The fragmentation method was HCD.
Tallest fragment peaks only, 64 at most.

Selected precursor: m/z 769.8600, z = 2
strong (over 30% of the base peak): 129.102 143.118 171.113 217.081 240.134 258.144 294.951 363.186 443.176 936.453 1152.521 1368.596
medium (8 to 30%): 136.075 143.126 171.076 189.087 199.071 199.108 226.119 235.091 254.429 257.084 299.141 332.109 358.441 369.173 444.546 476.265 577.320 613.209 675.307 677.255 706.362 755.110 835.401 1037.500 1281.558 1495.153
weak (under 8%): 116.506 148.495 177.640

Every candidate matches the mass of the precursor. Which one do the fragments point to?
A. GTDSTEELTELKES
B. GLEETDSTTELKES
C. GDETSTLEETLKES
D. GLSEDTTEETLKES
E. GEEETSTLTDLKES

Which one? D, GLSEDTTEETLKES.

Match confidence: 99%
Labelled peaks: 143.12 -> a2+, 363.19 -> y3+, 171.11 -> b2+, 217.08 -> y2-H2O+, 1152.52 -> y10+, 1368.60 -> y12+, 258.14 -> b3+, 240.13 -> b3-H2O+, 936.45 -> y8+, 332.11 -> int(SED), 1281.56 -> y11+, 706.36 -> y6+, 577.32 -> y5+, 1037.50 -> y9+, 235.09 -> y2+, 835.40 -> y7+, 369.17 -> b4-H2O+, 476.27 -> y4+